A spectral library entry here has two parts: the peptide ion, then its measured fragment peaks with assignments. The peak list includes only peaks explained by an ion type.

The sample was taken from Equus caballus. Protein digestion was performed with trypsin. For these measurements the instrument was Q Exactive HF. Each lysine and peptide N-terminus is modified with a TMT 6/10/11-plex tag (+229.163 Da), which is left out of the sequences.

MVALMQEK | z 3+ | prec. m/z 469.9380
230.17 / 0.266 "intact tag"
240.10 / 0.013 "internal QE-H2O"
244.16 / 0.024 "y2-H2O++"
258.11 / 0.011 "internal QE"
260.11 / 0.017 "internal MQ"
308.19 / 0.085 "y3-H2O++"
333.21 / 0.076 "a1+"
361.21 / 0.259 "b1+"
376.27 / 0.368 "y1+"
432.28 / 0.078 "a2+"
460.28 / 0.498 "b2+"
487.31 / 0.066 "y2-H2O+"
503.32 / 0.086 "a3+"
505.32 / 0.300 "y2+"
531.32 / 1.000 "b3+"
615.36 / 0.020 "y3-H2O+"
616.35 / 0.200 "y3-NH3+"
616.40 / 0.077 "a4+"
633.38 / 0.149 "y3+"
644.40 / 0.401 "b4+"
764.42 / 0.028 "y4+"
775.44 / 0.027 "b5+"
Match confidence: 99%

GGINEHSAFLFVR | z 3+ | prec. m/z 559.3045
110.07 / 1.000 "imm H"
120.08 / 0.248 "imm F"
158.09 / 0.061 "y1-NH3+"
175.12 / 0.235 "y1+"
219.11 / 0.044 "internal AF"
219.15 / 0.056 "internal FV-CO"
225.10 / 0.037 "internal HS"
230.17 / 0.390 "intact tag"
233.16 / 0.049 "internal FL-CO"
247.14 / 0.032 "internal FV"
249.10 / 0.028 "internal EH-H2O"
257.16 / 0.059 "y2-NH3+"
261.16 / 0.074 "internal FL"
267.11 / 0.031 "internal EH"
274.19 / 0.029 "y2+"
287.19 / 0.033 "b1+"
306.14 / 0.104 "internal SAF"
316.22 / 0.022 "a2+"
332.20 / 0.045 "internal AFL"
344.21 / 0.153 "b2+"
404.23 / 0.058 "y3-NH3+"
419.23 / 0.100 "b6++"
421.26 / 0.038 "y3+"
429.30 / 0.123 "a3+"
453.73 / 0.086 "b7-H2O++"
457.30 / 0.176 "b3+"
462.74 / 0.060 "b7++"
489.25 / 0.054 "b8-H2O++"
498.26 / 0.024 "b8++"
534.34 / 0.059 "y4+"
543.34 / 0.059 "a4+"
571.34 / 0.347 "b4+"
672.39 / 0.215 "a5+"
681.41 / 0.077 "y5+"
700.38 / 0.279 "b5+"
752.44 / 0.113 "y6+"
839.48 / 0.205 "y7+"
976.53 / 0.028 "y8+"
Match confidence: 99%

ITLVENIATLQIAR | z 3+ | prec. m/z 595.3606
112.09 / 0.039 "imm R-NH3"
158.09 / 0.076 "y1-NH3+"
173.09 / 0.066 "internal AT"
175.12 / 0.357 "y1+"
185.13 / 0.036 "internal IA"
187.14 / 0.111 "internal TL-CO"
197.13 / 0.049 "internal TL-H2O"
214.15 / 0.054 "internal LQ-CO"
215.14 / 0.061 "internal TL"
226.08 / 0.260 "internal EN-H2O"
229.13 / 0.084 "y2-NH3+"
230.17 / 0.309 "intact tag"
242.15 / 0.180 "internal LQ"
244.09 / 0.106 "internal EN"
246.16 / 0.113 "y2+"
315.26 / 0.093 "a1+"
342.21 / 0.048 "y3-NH3+"
343.20 / 0.088 "internal TLQ"
343.25 / 0.228 "b1+"
359.24 / 0.136 "y3+"
414.23 / 0.063 "internal ATLQ"
426.29 / 0.062 "b2-H2O+"
444.30 / 0.489 "b2+"
470.27 / 0.080 "y4-NH3+"
487.30 / 0.244 "y4+"
529.39 / 0.138 "a3+"
539.37 / 0.135 "b3-H2O+"
557.39 / 1.000 "b3+"
600.38 / 0.270 "y5+"
628.46 / 0.061 "a4+"
656.45 / 0.783 "b4+"
701.43 / 0.552 "y6+"
754.46 / 0.110 "y7-H2O+"
757.50 / 0.069 "a5+"
772.47 / 0.799 "y7+"
785.50 / 0.647 "b5+"
871.54 / 0.094 "a6+"
885.55 / 0.075 "y8+"
899.54 / 0.554 "b6+"
999.59 / 0.054 "y9+"
Match confidence: 99%

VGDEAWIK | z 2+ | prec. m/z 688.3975
159.09 / 0.054 "imm W"
230.17 / 1.000 "intact tag"
301.24 / 0.217 "a1+"
329.24 / 0.226 "b1+"
373.13 / 0.030 "internal GDEA"
376.27 / 0.387 "y1+"
386.26 / 0.041 "b2+"
489.36 / 0.122 "y2+"
501.29 / 0.266 "b3+"
602.33 / 0.042 "a4+"
630.33 / 0.144 "b4+"
673.37 / 0.041 "a5+"
675.44 / 0.071 "y3+"
701.37 / 0.158 "b5+"
746.48 / 0.052 "y4+"
859.45 / 0.096 "a6+"
875.52 / 0.090 "y5+"
887.44 / 0.141 "b6+"
972.53 / 0.016 "y6-H2O+"
1000.53 / 0.051 "b7+"
1047.57 / 0.061 "y7+"
Match confidence: 99%

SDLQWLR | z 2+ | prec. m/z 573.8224
112.09 / 0.093 "imm R-NH3"
157.11 / 0.045 "y1-H2O+"
158.09 / 0.219 "y1-NH3+"
159.09 / 0.809 "imm W"
175.12 / 0.981 "y1+"
230.17 / 0.746 "intact tag"
242.15 / 0.116 "internal LQ"
271.18 / 0.135 "y2-NH3+"
272.18 / 0.121 "internal WL-CO"
288.20 / 0.101 "y2+"
300.17 / 0.057 "internal WL"
317.20 / 0.100 "b1+"
428.23 / 0.057 "internal LQW"
432.23 / 0.715 "b2+"
457.26 / 0.124 "y3-NH3+"
474.28 / 0.065 "y3+"
517.32 / 0.058 "a3+"
545.31 / 0.448 "b3+"
602.34 / 0.062 "y4+"
645.38 / 0.221 "a4+"
673.37 / 1.000 "b4+"
715.42 / 0.586 "y5+"
830.45 / 0.068 "y6+"
831.46 / 0.159 "a5+"
859.45 / 0.152 "b5+"
Match confidence: 99%

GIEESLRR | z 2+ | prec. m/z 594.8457
112.09 / 0.095 "imm R-NH3"
157.11 / 0.057 "y1-H2O+"
158.09 / 0.105 "y1-NH3+"
175.12 / 1.000 "y1+"
230.17 / 0.556 "intact tag"
287.19 / 0.066 "b1+"
372.28 / 0.053 "a2+"
400.28 / 0.066 "b2+"
507.79 / 0.116 "b7++"
529.32 / 0.139 "b3+"
531.33 / 0.035 "y4+"
585.84 / 0.095 "precursor-H2O++"
586.34 / 0.312 "precursor-NH3++"
630.37 / 0.050 "a4+"
658.36 / 0.175 "b4+"
727.38 / 0.051 "b5-H2O+"
745.39 / 0.183 "b5+"
830.48 / 0.039 "a6+"
858.48 / 0.063 "b6+"
986.58 / 0.041 "a7+"
1014.58 / 0.111 "b7+"
Match confidence: 99%